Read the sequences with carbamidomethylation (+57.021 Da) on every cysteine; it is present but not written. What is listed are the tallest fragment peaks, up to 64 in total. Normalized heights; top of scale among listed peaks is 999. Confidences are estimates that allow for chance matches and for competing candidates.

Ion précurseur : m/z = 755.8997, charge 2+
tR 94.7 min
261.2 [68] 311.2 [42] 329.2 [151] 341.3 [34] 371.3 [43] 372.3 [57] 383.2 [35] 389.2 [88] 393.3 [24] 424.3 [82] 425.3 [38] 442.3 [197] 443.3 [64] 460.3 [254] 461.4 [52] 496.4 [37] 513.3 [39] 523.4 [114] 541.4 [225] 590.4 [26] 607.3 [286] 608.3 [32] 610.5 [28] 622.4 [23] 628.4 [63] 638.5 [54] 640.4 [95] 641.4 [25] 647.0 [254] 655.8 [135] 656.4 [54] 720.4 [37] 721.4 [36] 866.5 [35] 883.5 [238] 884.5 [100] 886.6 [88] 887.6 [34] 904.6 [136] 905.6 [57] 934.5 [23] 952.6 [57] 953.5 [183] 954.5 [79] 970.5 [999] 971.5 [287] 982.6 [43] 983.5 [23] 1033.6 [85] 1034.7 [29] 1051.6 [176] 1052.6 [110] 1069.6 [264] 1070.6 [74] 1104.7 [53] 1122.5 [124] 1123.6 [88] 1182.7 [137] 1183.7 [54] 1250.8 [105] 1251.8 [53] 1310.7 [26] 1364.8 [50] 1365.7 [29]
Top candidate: SIQLVSEFFAQNK 99%
Modified residues: none | Chemical formula: C69H107N17O21 | Precursor mass error: +1.4 ppm | Matched intensity: 89% | From protein: DJ-1/PfpI domain-containing protein (mhp127, Q601S4) | Residues: 83-95 | Taxon: Mesomycoplasma hyopneumoniae | Measured neutral mass: 1509.785 Da
Fragment assignments: 261.2 [y2], 311.2 [b3-H2O], 329.2 [b3], 371.3 [y3-H2O], 372.3 [y3-NH3], 389.2 [y3], 424.3 [b4-H2O], 442.3 [b4], 460.3 [y4], 461.4 [y4 M+1], 513.3 [a5], 523.4 [b5-H2O], 541.4 [b5], 590.4 [y5-NH3], 607.3 [y5], 608.3 [y5 M+1], 610.5 [b6-H2O], 628.4 [b6], 647.0 [y11-H2O^2], 655.8 [y11^2], 866.5 [y7-NH3], 883.5 [y7], 884.5 [y7 M+1], 886.6 [b8-H2O], 904.6 [b8], 905.6 [b8 M+1], 952.6 [y8-H2O], 953.5 [y8-NH3], 954.5 [y8-NH3 M+1], 970.5 [y8], 971.5 [y8 M+1], 1033.6 [b9-H2O], 1051.6 [b9], 1052.6 [b9 M+1], 1069.6 [y9], 1070.6 [y9 M+1], 1104.7 [b10-H2O], 1122.5 [b10], 1123.6 [b10 M+1], 1182.7 [y10], 1183.7 [y10 M+1], 1250.8 [b11], 1251.8 [b11 M+1], 1310.7 [y11], 1364.8 [b12], 1365.7 [b12 M+1]

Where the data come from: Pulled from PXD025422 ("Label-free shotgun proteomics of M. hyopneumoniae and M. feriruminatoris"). Species listed for the study: Mesomycoplasma hyopneumoniae 232 and Mycoplasma feriruminatoris. The sample: strain: 232; material: cells; medium: Hayflick medium without glucose with 0.5% sodium pyruvate; time: 48 h growth. The protein sample was treated with trypsin for digestion. Spectra from LTQ Orbitrap Velos, fragmentation method CID. MS2 resolution: low (0.5 m/z tolerance).